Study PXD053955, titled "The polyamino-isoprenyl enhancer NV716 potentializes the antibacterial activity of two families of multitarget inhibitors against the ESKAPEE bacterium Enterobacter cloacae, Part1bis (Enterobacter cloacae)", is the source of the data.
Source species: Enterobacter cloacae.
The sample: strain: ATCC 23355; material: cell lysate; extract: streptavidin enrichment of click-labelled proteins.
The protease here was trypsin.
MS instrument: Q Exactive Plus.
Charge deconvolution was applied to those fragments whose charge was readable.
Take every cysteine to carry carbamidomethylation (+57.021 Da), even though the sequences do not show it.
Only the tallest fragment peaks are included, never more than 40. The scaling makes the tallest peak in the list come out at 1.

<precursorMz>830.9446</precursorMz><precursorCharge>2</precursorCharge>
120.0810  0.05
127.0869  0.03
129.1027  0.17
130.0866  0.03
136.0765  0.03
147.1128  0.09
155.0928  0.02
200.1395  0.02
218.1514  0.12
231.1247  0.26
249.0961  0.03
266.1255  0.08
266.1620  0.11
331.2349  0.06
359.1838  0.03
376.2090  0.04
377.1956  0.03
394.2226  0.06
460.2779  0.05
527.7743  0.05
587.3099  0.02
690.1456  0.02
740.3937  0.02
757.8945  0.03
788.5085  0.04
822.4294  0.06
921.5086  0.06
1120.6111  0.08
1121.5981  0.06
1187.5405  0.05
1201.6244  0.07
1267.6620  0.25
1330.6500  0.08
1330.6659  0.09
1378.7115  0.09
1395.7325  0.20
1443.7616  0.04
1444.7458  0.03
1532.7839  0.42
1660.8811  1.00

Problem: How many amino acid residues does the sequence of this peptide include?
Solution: 14 amino acid residues.

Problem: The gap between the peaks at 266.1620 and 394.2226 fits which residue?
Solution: The residue mass of glutamine (Q) is 128.0586, which matches the gap of 128.0606.

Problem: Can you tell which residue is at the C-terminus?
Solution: K, lysine.

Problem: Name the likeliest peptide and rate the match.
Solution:
#1 KHQFAQSLNFEIAK - almost certain, 99%

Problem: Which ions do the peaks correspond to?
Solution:
120.0810	imm(F)
129.1027	y1-18
130.0866	y1-17
147.1128	y1
200.1395	y2-18
218.1514	y2
266.1255	internal HQ
266.1620	b2
331.2349	y3
376.2090	b3-18
377.1956	b3-17
394.2226	b3
460.2779	y4
527.7743	b9^2
740.3937	b6
757.8945	b13^2
822.4294	p-17^2
921.5086	y8
1120.6111	y10
1201.6244	b10
1267.6620	y11
1330.6500	b11
1378.7115	y12-17
1395.7325	y12
1443.7616	b12
1532.7839	y13
1660.8811	p

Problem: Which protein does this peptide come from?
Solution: Phosphate acetyltransferase (DN595_02365, A0AB37VNK8), residues 114 to 127 (other genes whose proteins hold it: 8).